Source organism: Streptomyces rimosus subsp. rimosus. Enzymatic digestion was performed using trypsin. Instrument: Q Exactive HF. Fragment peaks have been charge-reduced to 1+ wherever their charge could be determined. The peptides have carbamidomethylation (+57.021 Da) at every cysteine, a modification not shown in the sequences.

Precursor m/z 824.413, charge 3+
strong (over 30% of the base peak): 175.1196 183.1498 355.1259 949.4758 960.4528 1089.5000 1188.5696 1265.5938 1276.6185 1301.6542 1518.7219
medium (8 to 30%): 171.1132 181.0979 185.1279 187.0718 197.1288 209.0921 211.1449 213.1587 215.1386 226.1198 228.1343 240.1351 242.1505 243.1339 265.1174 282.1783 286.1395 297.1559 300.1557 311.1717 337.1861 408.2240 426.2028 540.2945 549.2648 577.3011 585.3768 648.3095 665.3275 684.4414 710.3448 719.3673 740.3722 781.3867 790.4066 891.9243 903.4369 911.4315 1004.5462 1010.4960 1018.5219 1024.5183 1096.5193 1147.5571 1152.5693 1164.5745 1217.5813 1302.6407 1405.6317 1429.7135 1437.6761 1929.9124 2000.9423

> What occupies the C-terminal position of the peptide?
Arginine (R).

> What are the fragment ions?
y1 +R = 175.1196, y4 +HVE = 540.2945, y6 +AE = 740.3722, y7 +Y = 903.4369, y8 +G = 960.4528, y9 +E = 1089.5000, y10 +V = 1188.5696, y11 +L = 1301.6542, y12 +Q = 1429.7135, b2 +QP = 226.1198, b6 = 665.3275, b2-NH3 = 209.0921, b8-H2O = 911.4315, b9-H2O = 1024.5183, b10-H2O = 1152.5693, internal VEG = 286.1395, internal PVN = 311.1717, internal PPVN = 408.2240

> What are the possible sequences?
QPPVNEYTLQLVEGYAEHVER (0.99)

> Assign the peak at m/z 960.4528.
m/z: 960.4528 | Ion: y8 | Description: the last 8 residues (GYAEHVER), charge 1+